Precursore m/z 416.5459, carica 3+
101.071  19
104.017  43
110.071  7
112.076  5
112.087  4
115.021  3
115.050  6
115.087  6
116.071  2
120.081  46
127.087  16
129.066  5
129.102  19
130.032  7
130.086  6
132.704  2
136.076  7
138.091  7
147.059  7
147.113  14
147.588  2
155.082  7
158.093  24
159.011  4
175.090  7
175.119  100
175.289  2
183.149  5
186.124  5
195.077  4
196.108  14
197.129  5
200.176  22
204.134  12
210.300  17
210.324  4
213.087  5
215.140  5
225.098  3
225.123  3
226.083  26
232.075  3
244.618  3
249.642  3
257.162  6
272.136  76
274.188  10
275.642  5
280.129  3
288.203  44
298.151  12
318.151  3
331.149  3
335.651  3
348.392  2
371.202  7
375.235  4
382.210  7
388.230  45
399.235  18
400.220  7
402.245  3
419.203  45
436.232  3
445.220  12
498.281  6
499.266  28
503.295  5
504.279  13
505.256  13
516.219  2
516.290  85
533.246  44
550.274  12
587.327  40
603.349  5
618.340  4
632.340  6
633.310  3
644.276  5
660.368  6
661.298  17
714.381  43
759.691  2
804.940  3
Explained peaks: 175.119 y1 | 274.188 y2 | 388.230 y3 | 516.290 y4 | 587.327 y5 | 272.136 b2 | 419.203 b3 | 533.246 b4 | 661.298 b5 | 158.093 y1-NH3 | 257.162 y2-NH3 | 371.202 y3-NH3 | 498.281 y4-H2O | 499.266 y4-NH3 | 516.219 b4-NH3 | 644.276 b5-NH3 | 505.256 a4 | 633.310 a5 | 101.071 immonium Q | 112.087 immonium R-NH3 | 120.081 immonium F
Shortlist:
1. RN(deam)FNQAQNVR | 0.90
Modifications: deamidation on N2; Elemental formula: C51H82N20O17; Theoretical neutral mass: 1246.6167 Da; Explained intensity: 53%; Bond coverage: 8 of 9; Observed mass: 1246.616 Da; Residues whose order the peaks leave open: R1-N2

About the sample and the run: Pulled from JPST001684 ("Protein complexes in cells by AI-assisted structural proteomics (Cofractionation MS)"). The origin of the sample is Bacillus subtilis subsp. subtilis str. 168. Recorded for this sample: strain: 168. The peptides result from digestion with trypsin. The data come from Q Exactive.